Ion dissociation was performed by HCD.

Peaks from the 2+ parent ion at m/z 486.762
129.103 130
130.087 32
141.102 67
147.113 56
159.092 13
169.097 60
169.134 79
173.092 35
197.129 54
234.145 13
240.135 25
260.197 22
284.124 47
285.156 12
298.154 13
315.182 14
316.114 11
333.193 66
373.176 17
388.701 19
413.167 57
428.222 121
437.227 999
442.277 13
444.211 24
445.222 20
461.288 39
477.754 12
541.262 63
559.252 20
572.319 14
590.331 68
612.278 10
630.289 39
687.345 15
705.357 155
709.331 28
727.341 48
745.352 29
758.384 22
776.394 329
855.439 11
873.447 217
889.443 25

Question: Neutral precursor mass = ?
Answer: It comes to 971.509 Da, via (m/z − 1.00728) × 2.

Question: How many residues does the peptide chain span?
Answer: Residue count: 8.

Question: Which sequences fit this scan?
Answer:
- VPADEKWK	near certain, 99%

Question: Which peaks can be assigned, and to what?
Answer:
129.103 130 y1-H2O
130.087 32 y1-NH3
141.102 67 internal PA-CO
147.113 56 y1
159.092 13 imm W
169.097 60 internal PA
169.134 79 a2
173.092 35 unknown
197.129 54 b2
234.145 13 unknown
240.135 25 unknown
260.197 22 unknown
284.124 47 internal PAD
285.156 12 unknown
298.154 13 unknown
315.182 14 y2-H2O
316.114 11 internal ADE
333.193 66 y2
373.176 17 unknown
388.701 19 y6++
413.167 57 internal PADE
428.222 121 y7-H2O++
437.227 999 y7++
442.277 13 unknown
444.211 24 internal ADEK
445.222 20 unknown
461.288 39 y3
477.754 12 precursor-H2O++
541.262 63 internal PADEK
559.252 20 internal DEKW
572.319 14 y4-H2O
590.331 68 y4
612.278 10 unknown
630.289 39 unknown
687.345 15 y5-H2O
705.357 155 y5
709.331 28 unknown
727.341 48 internal PADEKW
745.352 29 unknown
758.384 22 y6-H2O
776.394 329 y6
855.439 11 y7-H2O
873.447 217 y7
889.443 25 unknown

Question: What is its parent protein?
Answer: Alsin (ALS2, Q96Q42), residues 1287 to 1294.

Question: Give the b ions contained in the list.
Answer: b2.